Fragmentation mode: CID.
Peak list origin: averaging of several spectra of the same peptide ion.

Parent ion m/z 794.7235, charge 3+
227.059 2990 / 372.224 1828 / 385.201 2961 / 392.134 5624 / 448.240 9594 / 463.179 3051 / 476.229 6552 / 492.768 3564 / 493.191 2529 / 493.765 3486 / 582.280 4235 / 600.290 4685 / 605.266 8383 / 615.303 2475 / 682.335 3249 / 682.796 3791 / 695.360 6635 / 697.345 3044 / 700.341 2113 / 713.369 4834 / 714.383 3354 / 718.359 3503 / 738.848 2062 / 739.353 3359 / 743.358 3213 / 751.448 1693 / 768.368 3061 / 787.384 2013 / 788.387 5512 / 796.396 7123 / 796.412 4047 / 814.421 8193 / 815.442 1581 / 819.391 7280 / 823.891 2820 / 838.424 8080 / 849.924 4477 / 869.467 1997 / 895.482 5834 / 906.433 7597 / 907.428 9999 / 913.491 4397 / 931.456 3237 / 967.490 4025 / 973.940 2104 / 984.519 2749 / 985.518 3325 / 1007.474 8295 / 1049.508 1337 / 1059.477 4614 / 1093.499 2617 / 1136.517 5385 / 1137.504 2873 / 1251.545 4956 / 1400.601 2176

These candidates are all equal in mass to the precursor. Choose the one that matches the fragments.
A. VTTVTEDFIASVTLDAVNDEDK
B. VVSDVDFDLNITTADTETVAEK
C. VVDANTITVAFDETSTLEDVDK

Final answer: C, VVDANTITVAFDETSTLEDVDK. The matched b and y ions number 0 for A, 1 for B and 14 for C.

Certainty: 99%
Explained peaks:
605.266 y5
1007.474 y9
814.421 b8
906.433 y8
819.391 y7
695.360 b7-H2O
476.229 y4
895.482 b9-H2O
392.134 int(FDE)
1136.517 y10
1251.545 y11
713.369 b7
600.290 b6
913.491 b9
582.280 b6-H2O
796.412 b8-H2O
967.490 b10-NH3
718.359 y6
714.383 b7 13C
985.518 b10 13C
463.179 int(AFDE)
385.201 b4
1137.504 y10 13C
984.519 b10
493.191 int(FDET)
700.341 y6-H2O